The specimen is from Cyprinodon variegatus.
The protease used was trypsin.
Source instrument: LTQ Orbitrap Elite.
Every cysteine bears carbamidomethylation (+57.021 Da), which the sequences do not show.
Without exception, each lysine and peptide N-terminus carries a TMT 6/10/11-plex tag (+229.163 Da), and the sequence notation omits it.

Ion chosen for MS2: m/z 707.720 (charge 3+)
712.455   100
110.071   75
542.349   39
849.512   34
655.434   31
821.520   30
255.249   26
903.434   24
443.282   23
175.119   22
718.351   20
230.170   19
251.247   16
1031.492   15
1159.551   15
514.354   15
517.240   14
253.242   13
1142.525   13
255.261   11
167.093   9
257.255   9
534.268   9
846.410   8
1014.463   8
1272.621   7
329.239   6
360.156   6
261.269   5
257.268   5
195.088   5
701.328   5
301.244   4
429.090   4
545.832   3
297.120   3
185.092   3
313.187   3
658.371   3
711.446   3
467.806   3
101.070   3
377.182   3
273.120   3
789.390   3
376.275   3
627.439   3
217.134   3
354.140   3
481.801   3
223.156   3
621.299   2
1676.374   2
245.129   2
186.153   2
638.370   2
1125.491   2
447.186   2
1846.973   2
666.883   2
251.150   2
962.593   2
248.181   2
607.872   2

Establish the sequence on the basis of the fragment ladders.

With a charge of 3+, the precursor at m/z 707.720 amounts to 2120.138 Da as a neutral molecule.

Stepping through the y ions from the C-terminus, beginning from water plus a proton (19.018):
y1 175.119: +156.101 = R
y ion 534.268: +359.149 = residues left unassigned
y ion 621.299: +87.031 = S
y ion 718.351: +97.052 = P
y ion 789.390: +71.039 = A
y ion 846.410: +57.020 = G
y ion 903.434: +57.024 = G
y ion 1031.492: +128.058 = Q
y ion 1159.551: +128.059 = Q
y ion 1272.621: +113.070 = L/I
Step from the final y ion to the whole peptide (MH+): 848.52 = residues left unassigned

For the b series, read from the N-terminus and start from a proton (1.007):
b1 329.239: +328.232 = V with the terminal +229.16
b2 443.282: +114.043 = N
b3 542.349: +99.067 = V
b4 655.434: +113.085 = L/I
b5 712.455: +57.021 = G
b6 849.512: +137.057 = H
b7 962.593: +113.081 = L/I

From these steps alone: VNVLGHLQQGGAPS[gap 359.149]R. Mass does not tell L from I, so L stands for either.

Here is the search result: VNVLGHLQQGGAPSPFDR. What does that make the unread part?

PFD weighs 359.148, for the gap of 359.149.
Its calculated mass is 2120.133 Da, and the precursor gives 2120.138.

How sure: 0.99
Explained peaks: 175.119 y(1) +R | 534.268 y(4) +PFD | 621.299 y(5) +S | 718.351 y(6) +P | 789.390 y(7) +A | 846.410 y(8) +G | 903.434 y(9) +G | 1031.492 y(10) +Q | 1159.551 y(11) +Q | 1272.621 y(12) +L | 329.239 b(1) +V | 443.282 b(2) +N | 542.349 b(3) +V | 655.434 b(4) +L | 712.455 b(5) +G | 849.512 b(6) +H | 962.593 b(7) +L | 481.801 b(7)(2+) | 545.832 b(8)(2+) +Q | 638.370 b(10)(2+) +QG | 666.883 b(11)(2+) +G | 273.120 y(2)-NH3 | 517.240 y(4)-NH3 | 701.328 y(6)-NH3 | 1014.463 y(10)-NH3 | 1142.525 y(11)-NH3 | 658.371 b(11)-NH3(2+) | 301.244 a(1) | 514.354 a(3) | 627.439 a(4) | 821.520 a(6) | 167.093 int. GH-CO | 185.092 int. PS | 195.088 int. GH | 217.134 int. PF-CO | 223.156 int. HL-CO | 245.129 int. PF | 251.150 int. HL | 360.156 int. PFD | 447.186 int. SPFD | 101.070 imm. Q | 110.071 imm. H | 230.170 whole tag